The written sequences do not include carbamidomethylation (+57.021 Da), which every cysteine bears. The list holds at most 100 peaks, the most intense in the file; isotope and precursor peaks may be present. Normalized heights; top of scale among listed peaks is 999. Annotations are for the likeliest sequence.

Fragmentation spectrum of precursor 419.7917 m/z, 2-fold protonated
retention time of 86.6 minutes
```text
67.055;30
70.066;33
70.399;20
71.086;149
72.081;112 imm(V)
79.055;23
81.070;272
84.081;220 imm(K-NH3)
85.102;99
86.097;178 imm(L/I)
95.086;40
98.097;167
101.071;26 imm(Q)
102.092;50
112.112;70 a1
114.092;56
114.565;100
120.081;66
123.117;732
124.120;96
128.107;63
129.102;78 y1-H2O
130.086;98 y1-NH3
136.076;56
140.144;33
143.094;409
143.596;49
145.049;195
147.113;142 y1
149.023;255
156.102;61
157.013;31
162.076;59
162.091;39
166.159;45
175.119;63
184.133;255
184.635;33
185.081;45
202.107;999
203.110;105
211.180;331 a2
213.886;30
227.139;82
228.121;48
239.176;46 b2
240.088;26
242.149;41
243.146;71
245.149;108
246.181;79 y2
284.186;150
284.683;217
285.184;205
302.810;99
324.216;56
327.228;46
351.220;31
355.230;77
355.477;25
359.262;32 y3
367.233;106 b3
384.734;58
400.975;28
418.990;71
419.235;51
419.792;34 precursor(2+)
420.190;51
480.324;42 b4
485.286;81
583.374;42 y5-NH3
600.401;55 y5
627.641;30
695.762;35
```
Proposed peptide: (+26)-LVQLLVK
Probability: 60%

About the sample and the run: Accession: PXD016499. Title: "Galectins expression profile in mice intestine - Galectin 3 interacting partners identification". The sample under study is from Mus musculus. Conditions of this sample: strain: C57BL/6; material: jejunum enterocytes. Peptides were generated by digestion with trypsin. The experiment used HCD for fragmentation.